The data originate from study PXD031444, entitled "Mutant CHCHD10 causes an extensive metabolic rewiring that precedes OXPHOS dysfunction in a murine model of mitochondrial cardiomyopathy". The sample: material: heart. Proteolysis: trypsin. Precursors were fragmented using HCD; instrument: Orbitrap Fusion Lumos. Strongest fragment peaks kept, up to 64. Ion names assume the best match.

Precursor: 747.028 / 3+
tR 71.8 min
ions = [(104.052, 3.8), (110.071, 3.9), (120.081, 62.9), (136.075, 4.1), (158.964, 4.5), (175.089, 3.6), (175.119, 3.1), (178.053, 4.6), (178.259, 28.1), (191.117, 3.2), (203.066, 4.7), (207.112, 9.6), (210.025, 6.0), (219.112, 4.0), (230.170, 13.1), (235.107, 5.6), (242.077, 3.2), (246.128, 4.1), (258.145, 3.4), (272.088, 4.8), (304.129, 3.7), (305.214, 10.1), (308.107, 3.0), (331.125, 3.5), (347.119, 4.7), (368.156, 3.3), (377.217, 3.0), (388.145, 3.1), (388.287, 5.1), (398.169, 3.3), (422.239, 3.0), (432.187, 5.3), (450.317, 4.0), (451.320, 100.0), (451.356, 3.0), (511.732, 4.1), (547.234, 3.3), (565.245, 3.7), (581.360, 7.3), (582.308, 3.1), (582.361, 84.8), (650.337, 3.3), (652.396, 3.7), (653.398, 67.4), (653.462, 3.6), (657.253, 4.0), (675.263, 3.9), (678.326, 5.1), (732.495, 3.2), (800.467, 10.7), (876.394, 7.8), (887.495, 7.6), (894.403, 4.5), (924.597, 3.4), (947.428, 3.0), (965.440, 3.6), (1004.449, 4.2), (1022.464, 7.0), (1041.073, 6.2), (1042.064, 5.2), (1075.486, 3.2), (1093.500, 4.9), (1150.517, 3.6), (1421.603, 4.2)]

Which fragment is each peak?
451.320 = y1; 582.361 = y2; 653.398 = y3; 800.467 = y4; 887.495 = y5; 258.145 = b3; 565.245 = b5; 678.326 = b6; 894.403 = b8; 965.440 = b9; 1022.464 = b10; 1093.500 = b11; 1150.517 = b12; 547.234 = b5-H2O; 876.394 = b8-H2O; 947.428 = b9-H2O; 1004.449 = b10-H2O; 1075.486 = b11-H2O; 1421.603 = b15-H2O; 650.337 = a6; 191.117 = int(FA-CO); 203.066 = int(SD); 207.112 = int(SF-CO); 219.112 = int(FA); 235.107 = int(SF); 308.107 = int(FC[Carbamidomethyl]); 331.125 = int(AGSD); 347.119 = int(GSDS); 104.052 = imm. M; 120.081 = imm. F; 305.214 = cleaved tag

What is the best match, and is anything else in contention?
LGSFC[Carbamidomethyl]LSEAGAGSDSFAMK[TMTpro]
How sure: confident, 99%
Close rivals: -

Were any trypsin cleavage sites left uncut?
Count: 0.

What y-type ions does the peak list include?
y1, y2, y3, y4 and y5.

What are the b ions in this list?
b3, b5, b6, b8, b9, b10, b11 and b12.

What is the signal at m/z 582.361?
For m/z 582.361, the assignment is y2: the last 2 residues (MK), charge 1+.